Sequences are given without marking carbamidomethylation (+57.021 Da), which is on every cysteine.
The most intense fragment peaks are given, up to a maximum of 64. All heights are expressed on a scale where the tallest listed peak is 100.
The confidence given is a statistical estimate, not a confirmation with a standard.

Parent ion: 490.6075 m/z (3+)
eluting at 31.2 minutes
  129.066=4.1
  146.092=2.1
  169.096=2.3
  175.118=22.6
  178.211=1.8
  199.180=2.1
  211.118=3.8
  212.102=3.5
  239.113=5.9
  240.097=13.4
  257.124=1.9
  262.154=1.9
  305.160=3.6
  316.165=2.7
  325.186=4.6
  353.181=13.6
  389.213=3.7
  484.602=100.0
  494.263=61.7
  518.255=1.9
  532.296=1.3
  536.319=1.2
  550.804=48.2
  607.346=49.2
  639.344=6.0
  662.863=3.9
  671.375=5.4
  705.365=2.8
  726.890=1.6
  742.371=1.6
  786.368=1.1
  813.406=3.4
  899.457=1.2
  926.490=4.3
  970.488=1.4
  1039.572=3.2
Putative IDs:
#1 QQLLALREEVDR (0.99)
Formula: C62H108N20O21
Calculated mass: 1468.7998 Da
Neutral mass: 1468.801 Da
Order taken from the database: A5-E8, V10-D11
Explained peaks:
  175.118 y1
  389.213 y3
  518.255 y4
  494.263 y8^2
  550.804 y9^2
  607.346 y10^2
  671.375 y11^2
  257.124 b2
  786.368 y6-NH3
  899.457 y7-NH3
  970.488 y8-NH3
  662.863 y11-NH3^2
  239.113 b2-H2O
  240.097 b2-NH3
  353.181 b3-NH3
  536.319 b5-H2O
  532.296 b9-H2O^2
  639.344 b11-H2O^2
  484.602 parent-H2O^3

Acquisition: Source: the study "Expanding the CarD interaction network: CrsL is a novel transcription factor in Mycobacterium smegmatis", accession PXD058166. Organism(s): Mycolicibacterium smegmatis. Experimental condition: material: cells; genotype: wild type (untagged); time: stationary phase (24 h); medium: Middlebrook 7H9 with 0.2% glycerol and 0.05% Tween 80; extract: anti-FLAG immunoprecipitation eluate. Digestion of the proteins employed trypsin. MS instrument: Orbitrap Fusion Lumos | fragmentation: HCD.